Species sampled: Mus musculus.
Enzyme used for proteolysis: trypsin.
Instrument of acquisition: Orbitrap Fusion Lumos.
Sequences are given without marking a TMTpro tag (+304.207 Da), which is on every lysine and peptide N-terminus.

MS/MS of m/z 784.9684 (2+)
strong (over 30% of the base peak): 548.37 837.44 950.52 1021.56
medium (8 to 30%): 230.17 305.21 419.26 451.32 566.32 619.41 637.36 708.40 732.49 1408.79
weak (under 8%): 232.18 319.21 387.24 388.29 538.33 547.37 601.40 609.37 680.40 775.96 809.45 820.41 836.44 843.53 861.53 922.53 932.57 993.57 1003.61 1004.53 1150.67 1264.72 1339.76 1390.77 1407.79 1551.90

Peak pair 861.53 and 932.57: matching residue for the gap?
Gap of 71.04 observed, consistent with residue mass 71.04 for alanine (A).

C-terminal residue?
K (lysine).

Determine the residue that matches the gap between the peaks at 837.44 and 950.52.
The gap equals 113.08 and corresponds to leucine or isoleucine (L/I), which has a residue mass of 113.08.

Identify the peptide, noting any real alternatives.
NFAAELAPK (99%)

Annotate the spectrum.
305.21 = cleaved tag; 419.26 = b1; 451.32 = y1; 538.33 = a2; 548.37 = y2; 566.32 = b2; 601.40 = y3-H2O; 609.37 = a3; 619.41 = y3; 637.36 = b3; 680.40 = a4; 708.40 = b4; 732.49 = y4; 775.96 = precursor-H2O++; 809.45 = a5; 820.41 = b5-NH3; 837.44 = b5; 843.53 = y5-H2O; 861.53 = y5; 922.53 = a6; 932.57 = y6; 950.52 = b6; 993.57 = a7; 1003.61 = y7; 1004.53 = b7-NH3; 1021.56 = b7; 1150.67 = y8

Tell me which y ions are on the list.
y1, y2, y3, y4, y5, y6, y7 and y8.

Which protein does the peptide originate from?
Dehydrogenase/reductase SDR family member 4 (Dhrs4, Q99LB2), residues 196 to 204.